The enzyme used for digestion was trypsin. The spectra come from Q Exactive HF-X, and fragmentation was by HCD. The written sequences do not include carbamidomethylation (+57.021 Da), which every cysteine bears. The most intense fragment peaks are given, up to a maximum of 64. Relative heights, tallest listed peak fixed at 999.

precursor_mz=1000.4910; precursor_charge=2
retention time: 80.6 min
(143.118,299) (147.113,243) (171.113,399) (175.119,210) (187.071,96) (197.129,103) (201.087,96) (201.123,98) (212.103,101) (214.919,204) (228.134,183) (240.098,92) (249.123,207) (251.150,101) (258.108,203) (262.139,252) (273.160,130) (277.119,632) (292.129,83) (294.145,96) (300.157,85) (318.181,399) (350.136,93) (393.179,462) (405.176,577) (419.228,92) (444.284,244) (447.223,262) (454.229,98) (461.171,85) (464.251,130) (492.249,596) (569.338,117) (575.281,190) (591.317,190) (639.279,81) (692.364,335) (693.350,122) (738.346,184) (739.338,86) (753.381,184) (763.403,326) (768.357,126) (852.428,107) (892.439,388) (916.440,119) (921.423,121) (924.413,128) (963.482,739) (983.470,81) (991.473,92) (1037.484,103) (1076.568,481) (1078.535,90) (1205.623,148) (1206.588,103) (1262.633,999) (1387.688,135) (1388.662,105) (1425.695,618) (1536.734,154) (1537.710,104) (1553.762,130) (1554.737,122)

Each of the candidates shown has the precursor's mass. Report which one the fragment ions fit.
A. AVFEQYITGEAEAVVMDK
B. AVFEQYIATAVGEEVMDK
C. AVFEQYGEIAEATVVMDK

Candidate C: AVFEQYGEIAEATVVMDK. b and y ions matched in the spectrum: 14 for A, 12 for B and 21 for C.

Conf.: near certain, 99%
Ion assignments:
  143.118 a2
  147.113 y1
  171.113 b2
  187.071 int(GE)
  201.087 int(AE)
  201.123 int(TV)
  240.098 int(EQ-H2O)
  249.123 int(FE-CO)
  258.108 int(EQ)
  262.139 y2
  277.119 int(FE)
  292.129 int(QY)
  300.157 int(GEI)
  318.181 b3
  350.136 int(YGE)
  393.179 y3
  405.176 int(FEQ)
  419.228 a4
  447.223 b4
  492.249 y4
  575.281 b5
  591.317 y5
  692.364 y6
  738.346 b6
  763.403 y7
  892.439 y8
  924.413 b8
  963.482 y9
  991.473 p-H2O++
  1037.484 b9
  1076.568 y10
  1205.623 y11
  1262.633 y12
  1425.695 y13
  1536.734 y14-NH3
  1553.762 y14